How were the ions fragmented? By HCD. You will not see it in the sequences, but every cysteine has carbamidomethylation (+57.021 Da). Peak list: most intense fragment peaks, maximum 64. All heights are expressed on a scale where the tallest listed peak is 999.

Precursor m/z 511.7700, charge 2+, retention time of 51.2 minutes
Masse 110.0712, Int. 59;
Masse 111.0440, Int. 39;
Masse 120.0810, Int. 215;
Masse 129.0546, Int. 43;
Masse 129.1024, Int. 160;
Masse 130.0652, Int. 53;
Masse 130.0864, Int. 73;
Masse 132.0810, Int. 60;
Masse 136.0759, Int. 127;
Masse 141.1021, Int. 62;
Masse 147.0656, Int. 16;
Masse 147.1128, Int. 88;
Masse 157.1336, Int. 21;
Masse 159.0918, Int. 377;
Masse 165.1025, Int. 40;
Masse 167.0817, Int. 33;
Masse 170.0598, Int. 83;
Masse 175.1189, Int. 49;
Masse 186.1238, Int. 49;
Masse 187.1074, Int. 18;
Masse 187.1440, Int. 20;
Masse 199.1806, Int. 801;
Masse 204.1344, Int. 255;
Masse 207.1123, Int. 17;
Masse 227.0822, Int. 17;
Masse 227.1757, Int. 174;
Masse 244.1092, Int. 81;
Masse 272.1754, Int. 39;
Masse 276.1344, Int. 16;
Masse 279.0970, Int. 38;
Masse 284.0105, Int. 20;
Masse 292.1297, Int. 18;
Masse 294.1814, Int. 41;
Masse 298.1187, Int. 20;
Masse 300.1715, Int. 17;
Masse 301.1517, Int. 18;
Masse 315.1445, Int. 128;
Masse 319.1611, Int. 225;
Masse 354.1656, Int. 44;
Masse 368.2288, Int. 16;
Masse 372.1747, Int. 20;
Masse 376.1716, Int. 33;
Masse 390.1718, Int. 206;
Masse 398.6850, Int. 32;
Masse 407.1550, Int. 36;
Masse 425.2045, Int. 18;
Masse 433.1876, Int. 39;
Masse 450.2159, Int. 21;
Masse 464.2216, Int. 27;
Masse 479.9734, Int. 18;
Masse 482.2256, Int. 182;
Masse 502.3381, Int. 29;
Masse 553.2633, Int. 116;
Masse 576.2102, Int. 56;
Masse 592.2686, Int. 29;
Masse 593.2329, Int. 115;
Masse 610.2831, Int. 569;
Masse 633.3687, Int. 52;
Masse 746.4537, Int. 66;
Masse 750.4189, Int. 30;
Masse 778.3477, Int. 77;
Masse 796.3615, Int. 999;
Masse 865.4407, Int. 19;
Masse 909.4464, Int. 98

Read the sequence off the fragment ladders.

The neutral mass is 1021.525 Da for the 2+ precursor at m/z 511.7700.

We read the y series from the C-terminus, starting from water plus a proton (19.018):
y1 147.1128: +128.0950 = K
y2 204.1344: +57.0216 = G
y3 319.1611: +115.0267 = D
y4 482.2256: +163.0645 = Y
y5 553.2633: +71.0377 = A
y6 610.2831: +57.0198 = G
y7 796.3615: +186.0784 = W
y8 909.4464: +113.0849 = L/I
What is left from the last y ion to MH+: 113.09 = L/I

Spectrum assigned to IIWGAYDGK (calc. 1021.523 Da). The steps do not tell L from I, so the letters chosen there are not shown by the ladders.

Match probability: 99%
Assigned peaks:
- y1-18, 129.1024
- y1-17, 130.0864
- imm(Y), 136.0759
- y1, 147.1128
- imm(W), 159.0918
- y2-18, 186.1238
- y2-17, 187.1074
- a2, 199.1806
- y2, 204.1344
- b2, 227.1757
- int. WG, 244.1092
- int. IW-28, 272.1754
- int. YD, 279.0970
- int. GAY, 292.1297
- int. IW, 300.1715
- y3-18, 301.1517
- int. WGA, 315.1445
- y3, 319.1611
- y7-17(2+), 390.1718
- y7(2+), 398.6850
- int. GAYD, 407.1550
- y4, 482.2256
- y5, 553.2633
- y6-18, 592.2686
- y6, 610.2831
- y7-18, 778.3477
- y7, 796.3615
- y8, 909.4464